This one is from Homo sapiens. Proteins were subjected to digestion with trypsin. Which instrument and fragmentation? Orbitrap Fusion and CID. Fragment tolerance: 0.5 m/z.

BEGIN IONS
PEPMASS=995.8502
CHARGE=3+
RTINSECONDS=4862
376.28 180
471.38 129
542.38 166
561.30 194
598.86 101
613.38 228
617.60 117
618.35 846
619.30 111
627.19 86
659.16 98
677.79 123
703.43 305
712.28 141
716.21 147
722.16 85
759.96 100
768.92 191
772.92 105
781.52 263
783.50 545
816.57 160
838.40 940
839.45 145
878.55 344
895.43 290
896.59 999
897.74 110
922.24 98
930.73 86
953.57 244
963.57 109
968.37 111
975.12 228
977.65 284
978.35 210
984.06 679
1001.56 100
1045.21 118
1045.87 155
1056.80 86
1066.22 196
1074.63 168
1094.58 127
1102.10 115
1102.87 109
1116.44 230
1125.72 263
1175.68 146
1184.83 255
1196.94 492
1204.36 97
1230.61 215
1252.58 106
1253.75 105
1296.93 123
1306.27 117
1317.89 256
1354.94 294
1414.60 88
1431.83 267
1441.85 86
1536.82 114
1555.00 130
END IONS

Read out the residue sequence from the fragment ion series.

The precursor's neutral mass is 2984.529 Da, given m/z 995.8502 and charge 3+.

In the y series, reading runs from the C-terminus and begins at water plus a proton (19.018):
y1 376.28: +357.26 = K(+229.16)
y3 561.30: +185.02 = a gap that fits A + N, or G + Q (order open)
y4 618.35: +57.05 = G
y5 781.52: +163.17 = Y
y6 838.40: +56.88 = G
y7 1001.56: +163.16 = Y
y8 1116.44: +114.88 = D
y9 1230.61: +114.17 = N
y11 1431.83: +201.22 = a gap that fits N + S (order open)
Interval from the last y ion to the full peptide (MH+): 1553.71 = a stretch that the mass alone does not identify

In the b series, reading runs from the N-terminus and begins at a proton (1.007):
b2 471.38: +470.37 = a gap that fits L/I + Q, after taking off the terminal +229.16 (order open)
b3 542.38: +71.00 = A
b4 613.38: +71.00 = A
b ion 783.50: +170.12 = a gap that fits A + V, or G + L/I (order open)
b ion 896.59: +113.09 = L/I
b ion 953.57: +56.98 = G
b ion 1125.72: +172.15 = a gap that fits A + T, or D + G (order open)
b ion 1196.94: +71.22 = A
b ion 1354.94: +158.00 = a gap that fits A + S, or G + T (order open)
b ion 1441.85: +86.91 = S
b ion 1555.00: +113.15 = L/I

Putting the steps together: <gap 470.37>AA<gap 170.12>LG<gap 172.15>A<gap 158.00>SL<gap 201.22>NDYGYG<gap 185.02>K[+229.1629]. This is not a full sequence. Read L as L or I.

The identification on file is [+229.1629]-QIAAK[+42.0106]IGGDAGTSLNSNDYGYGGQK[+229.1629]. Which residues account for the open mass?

470.37 Da is [+229.1629]-QI, whose residues add up to 470.306.
170.12 Da is K[+42.0106], whose residues add up to 170.106.
172.15 Da is GD, whose residues add up to 172.048.
158.00 Da is GT, whose residues add up to 158.069.
201.22 Da is NS, whose residues add up to 201.075.
185.02 Da is GQ, whose residues add up to 185.080.
Whole peptide: calculated 2984.525 Da, measured 2984.529.

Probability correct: 0.99
Peak identities: 376.28 [y1]; 561.30 [y3]; 618.35 [y4]; 781.52 [y5]; 838.40 [y6]; 1001.56 [y7]; 1116.44 [y8]; 1230.61 [y9]; 1431.83 [y11]; 772.92 [y12 2+]; 816.57 [y13 2+]; 895.43 [y15 2+]; 1045.87 [y19 2+]; 1102.10 [y20 2+]; 471.38 [b2]; 542.38 [b3]; 613.38 [b4]; 783.50 [b5]; 896.59 [b6]; 953.57 [b7]; 1125.72 [b9]; 1196.94 [b10]; 598.86 [b10 2+]; 1354.94 [b12]; 677.79 [b12 2+]; 1441.85 [b13]; 1555.00 [b14]; 878.55 [b16 2+]; 1074.63 [b19 2+]; 1184.83 [b21 2+]; 1414.60 [y11-NH3]; 1536.82 [b14-H2O]; 768.92 [b14-H2O 2+]; 984.06 [b18-H2O 2+]; 1175.68 [b21-H2O 2+]; 619.30 [y4 isotope]; 839.45 [y6 isotope]; 897.74 [b6 isotope]